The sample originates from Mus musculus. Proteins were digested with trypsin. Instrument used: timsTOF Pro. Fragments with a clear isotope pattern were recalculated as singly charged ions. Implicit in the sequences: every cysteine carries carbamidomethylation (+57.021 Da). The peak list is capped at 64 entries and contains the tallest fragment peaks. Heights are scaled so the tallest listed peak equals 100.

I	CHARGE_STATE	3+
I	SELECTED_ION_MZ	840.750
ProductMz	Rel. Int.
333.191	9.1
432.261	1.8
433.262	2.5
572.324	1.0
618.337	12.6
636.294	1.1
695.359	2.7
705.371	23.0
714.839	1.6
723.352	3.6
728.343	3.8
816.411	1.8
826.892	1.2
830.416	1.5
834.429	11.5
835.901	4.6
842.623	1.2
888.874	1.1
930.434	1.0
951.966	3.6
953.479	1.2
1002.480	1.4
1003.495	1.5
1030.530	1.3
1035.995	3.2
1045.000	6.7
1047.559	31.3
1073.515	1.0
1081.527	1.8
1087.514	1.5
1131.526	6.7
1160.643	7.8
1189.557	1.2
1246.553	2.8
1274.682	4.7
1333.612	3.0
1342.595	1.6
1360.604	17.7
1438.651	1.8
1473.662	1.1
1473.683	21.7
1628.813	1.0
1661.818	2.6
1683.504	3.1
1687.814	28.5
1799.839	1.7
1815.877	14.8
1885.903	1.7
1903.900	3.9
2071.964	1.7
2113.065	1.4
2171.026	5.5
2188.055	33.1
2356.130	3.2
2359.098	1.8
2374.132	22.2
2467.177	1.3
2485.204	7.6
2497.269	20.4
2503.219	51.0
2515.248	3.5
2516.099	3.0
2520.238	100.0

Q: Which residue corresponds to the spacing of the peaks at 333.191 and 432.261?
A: The peaks are 99.070 apart, matching valine (V) with residue mass 99.068.

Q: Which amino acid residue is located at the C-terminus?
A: Lysine, K.

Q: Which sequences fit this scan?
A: TTGLHVTEYEDNLK[hydroxyisobutyryl]QSWVWK
Confidence: highly likely

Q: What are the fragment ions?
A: 333.191 y2, 432.261 y3, 618.337 y4, 705.371 y5, 1047.559 y7, 1160.643 y8, 1274.682 y9, 695.359 y10++, 1002.480 b9, 1131.526 b10, 1246.553 b11, 1360.604 b12, 1473.683 b13, 1687.814 b14, 1815.877 b15, 951.966 b16++, 1045.000 b17++, 2188.055 b18, 2374.132 b19, 816.411 y6-NH3, 1030.530 y7-NH3, 1342.595 b12-H2O, 728.343 b13-H2O++, 835.901 b14-NH3++, 1885.903 b16-NH3, 2071.964 b17-NH3, 1035.995 b17-H2O++, 2171.026 b18-NH3, 2356.130 b19-H2O, 2520.238 parent

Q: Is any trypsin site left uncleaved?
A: No, none.

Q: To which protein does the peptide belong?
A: Electron transfer flavoprotein-ubiquinone oxidoreductase, mitochondrial (Etfdh, Q921G7), residues 426 to 445.

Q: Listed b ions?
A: b9, b10, b11, b12, b13, b14, b15, b16, b17, b18 and b19.